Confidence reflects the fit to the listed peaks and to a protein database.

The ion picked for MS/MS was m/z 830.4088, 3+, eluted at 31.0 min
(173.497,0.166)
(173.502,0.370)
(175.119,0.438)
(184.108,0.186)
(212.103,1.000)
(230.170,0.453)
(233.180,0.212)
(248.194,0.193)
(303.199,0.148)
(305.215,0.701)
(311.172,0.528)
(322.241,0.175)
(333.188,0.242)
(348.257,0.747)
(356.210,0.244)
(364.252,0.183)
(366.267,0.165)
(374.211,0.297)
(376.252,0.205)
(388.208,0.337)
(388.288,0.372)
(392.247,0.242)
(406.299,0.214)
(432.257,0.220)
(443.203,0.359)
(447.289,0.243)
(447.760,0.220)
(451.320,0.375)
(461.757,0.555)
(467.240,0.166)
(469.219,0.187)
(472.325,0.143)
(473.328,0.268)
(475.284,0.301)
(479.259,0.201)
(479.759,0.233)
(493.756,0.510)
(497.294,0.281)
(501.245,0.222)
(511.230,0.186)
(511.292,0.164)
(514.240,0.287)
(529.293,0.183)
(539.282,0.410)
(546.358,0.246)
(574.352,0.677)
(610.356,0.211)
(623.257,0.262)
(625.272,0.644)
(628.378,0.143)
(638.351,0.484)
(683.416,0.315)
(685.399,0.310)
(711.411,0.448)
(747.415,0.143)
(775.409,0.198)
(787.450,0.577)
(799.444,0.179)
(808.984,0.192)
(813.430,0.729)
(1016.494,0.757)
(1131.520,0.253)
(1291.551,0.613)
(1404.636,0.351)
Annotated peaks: y1 = 175.12, tag ion = 305.22, int(PNV) = 311.17, y3 = 333.19, a1 = 364.25, b4^2 = 388.21, b1 = 392.25, y4 = 432.26, b2-64 = 475.28, b6^2 = 493.76, a2 = 511.29, b2 = 539.28, b3-64 = 574.35, a3 = 610.36, y6 = 628.38, b3 = 638.35, y7 = 685.40, b4-64 = 711.41, a4 = 747.42, b4 = 775.41, y8 = 799.44, y10 = 1016.49, y11 = 1131.52, y12 = 1291.55, y13 = 1404.64
Sequence: (tmtpro)-SM(ox)VHPNVIC(cam)DGC(cam)NGPVVGTR
Match confidence: firm, 99%
Modifications: a TMTpro tag on the N-terminus, oxidation on M2, carbamidomethylation on C9 and carbamidomethylation on C12
Elemental formula: C96[13C]7H170N30[15N]2O33S3
Calculated monoisotopic mass: 2488.1946 Da
Precursor mass error: +4.0 ppm
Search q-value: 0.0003
Protein's organism: Rattus norvegicus
Order not shown by the fragments: P5-N6, G11-C12, P15-V16, G18-T19

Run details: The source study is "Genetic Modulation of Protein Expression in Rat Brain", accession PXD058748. Species: Rattus norvegicus. Sample conditions: material: whole brain. Protease for the digest: trypsin. Run on Orbitrap Fusion, fragmented with HCD.